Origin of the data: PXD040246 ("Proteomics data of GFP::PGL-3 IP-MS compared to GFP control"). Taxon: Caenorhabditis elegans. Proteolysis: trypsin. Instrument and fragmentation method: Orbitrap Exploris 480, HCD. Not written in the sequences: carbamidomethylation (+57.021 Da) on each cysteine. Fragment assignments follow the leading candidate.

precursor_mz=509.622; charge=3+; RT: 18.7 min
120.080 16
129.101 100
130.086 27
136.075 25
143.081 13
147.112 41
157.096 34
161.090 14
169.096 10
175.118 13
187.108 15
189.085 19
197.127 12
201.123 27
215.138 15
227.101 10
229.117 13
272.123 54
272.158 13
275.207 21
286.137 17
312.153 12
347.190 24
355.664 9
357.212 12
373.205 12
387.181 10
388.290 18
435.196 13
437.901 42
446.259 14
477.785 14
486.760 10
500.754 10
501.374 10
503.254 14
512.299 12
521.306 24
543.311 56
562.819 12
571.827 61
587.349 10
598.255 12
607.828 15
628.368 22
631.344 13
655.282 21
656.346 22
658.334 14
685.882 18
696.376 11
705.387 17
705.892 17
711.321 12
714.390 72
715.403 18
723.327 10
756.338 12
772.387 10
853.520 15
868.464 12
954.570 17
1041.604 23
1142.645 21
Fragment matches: 147.11 -> y1 | 275.21 -> y2 | 388.29 -> y3 | 501.37 -> y4 | 853.52 -> y7 | 954.57 -> y8 | 477.79 -> y8++ | 1041.60 -> y9 | 521.31 -> y9++ | 1142.65 -> y10 | 571.83 -> y10++ | 628.37 -> y11++ | 685.88 -> y12++ | 714.39 -> y13++ | 157.10 -> b2 | 272.12 -> b3 | 130.09 -> y1-NH3 | 512.30 -> y9-H2O++ | 562.82 -> y10-H2O++ | 705.39 -> y13-H2O++ | 129.10 -> a2 | 161.09 -> int(TS-CO) | 189.09 -> int(TS) | 197.13 -> int(LT-H2O) | 201.12 -> int(DL-CO) | 215.14 -> int(LT) | 229.12 -> int(DL) | 286.14 -> int(GDL) | 705.89 -> y13-H2O++ iso1
Peptide: VGDLTSTNTHIIKK
Confidence: secure, 99%
Modified residues: none; Calculated mass: 1525.8464 Da; Explained intensity: 58%; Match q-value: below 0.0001; Species: Caenorhabditis elegans; Neutral mass: 1525.844 Da